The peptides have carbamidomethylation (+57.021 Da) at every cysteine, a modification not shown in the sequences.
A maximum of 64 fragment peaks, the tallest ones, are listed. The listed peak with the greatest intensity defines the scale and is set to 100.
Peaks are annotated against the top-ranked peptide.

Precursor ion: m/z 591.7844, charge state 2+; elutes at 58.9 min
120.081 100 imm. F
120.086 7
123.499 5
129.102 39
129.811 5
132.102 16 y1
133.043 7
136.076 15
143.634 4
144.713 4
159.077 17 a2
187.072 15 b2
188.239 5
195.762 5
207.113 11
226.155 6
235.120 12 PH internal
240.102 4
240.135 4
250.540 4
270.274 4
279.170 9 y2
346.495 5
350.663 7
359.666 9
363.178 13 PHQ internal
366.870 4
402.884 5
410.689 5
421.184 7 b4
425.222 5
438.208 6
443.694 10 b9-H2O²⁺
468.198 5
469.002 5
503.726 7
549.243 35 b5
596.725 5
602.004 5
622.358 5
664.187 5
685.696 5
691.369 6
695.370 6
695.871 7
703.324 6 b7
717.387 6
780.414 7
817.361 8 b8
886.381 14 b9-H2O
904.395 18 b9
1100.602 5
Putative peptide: DAPHQPGNSFL
Reliability: 90%
Modified residues: none
Formula: C52H75N15O17
Monoisotopic mass: 1181.5465 Da
Explained intensity: 52%
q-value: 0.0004
Protein match: non-specific serine/threonine protein kinase (LOC113507599, A0A7E5WZD4)
Taxon: Trichoplusia ni
Residues the ladder does not order: D1-A2, P3-H4, P6-G7

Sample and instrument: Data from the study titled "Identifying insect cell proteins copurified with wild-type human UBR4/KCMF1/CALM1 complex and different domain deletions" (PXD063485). Sample species: Trichoplusia ni. The sample: strain: High Five cells; material: purified recombinant human UBR4/KCMF1/CALM1 complex with copurified insect proteins; extract: HisTrap affinity and size-exclusion purification. Digestion: Asp-N. The measurements used Orbitrap Exploris 480 as the mass spectrometer and HCD for fragmentation.